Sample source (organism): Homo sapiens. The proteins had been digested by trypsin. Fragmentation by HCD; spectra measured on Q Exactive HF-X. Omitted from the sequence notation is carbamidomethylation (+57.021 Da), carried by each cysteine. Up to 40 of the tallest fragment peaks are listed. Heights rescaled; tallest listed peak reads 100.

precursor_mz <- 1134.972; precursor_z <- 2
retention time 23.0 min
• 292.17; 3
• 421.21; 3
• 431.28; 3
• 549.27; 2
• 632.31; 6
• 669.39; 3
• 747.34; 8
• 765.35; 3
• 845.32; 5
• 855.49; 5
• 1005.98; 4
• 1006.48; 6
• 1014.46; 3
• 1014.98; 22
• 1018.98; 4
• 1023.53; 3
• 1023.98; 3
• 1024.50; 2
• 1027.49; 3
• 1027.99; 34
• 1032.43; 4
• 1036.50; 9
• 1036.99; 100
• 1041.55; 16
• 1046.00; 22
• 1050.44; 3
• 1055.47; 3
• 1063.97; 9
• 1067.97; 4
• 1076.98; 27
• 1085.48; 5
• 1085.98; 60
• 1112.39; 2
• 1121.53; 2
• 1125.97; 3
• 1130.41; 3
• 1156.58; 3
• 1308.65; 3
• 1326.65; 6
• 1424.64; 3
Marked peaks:
b2: 292.17
b3: 421.21
y3: 431.28
b4: 549.27
b5-H3PO4: 632.31
y5: 669.39
b6-H3PO4: 747.34
b6: 845.32
y7: 855.49
y9: 1041.55
p-H3PO4 2+: 1085.98
p-H2O 2+: 1125.97
b9-H3PO4: 1130.41
y10: 1156.58
y12-H3PO4: 1326.65
ID: R(+6.02)EEQT(+79.97)DTS(+79.97)DGESVTHHIR(+6.02) [0.75]; else R(+6.02)EEQT(+79.97)DT(+79.97)SDGESVTHHIR(+6.02) [0.20]
The doubt is over which residue is modified.
Source protein: Guanine nucleotide-binding protein-like 1 (GNL1, P36915)
Protein positions: 44-61
Taxon: Homo sapiens
Neutral mass: 2267.929 Da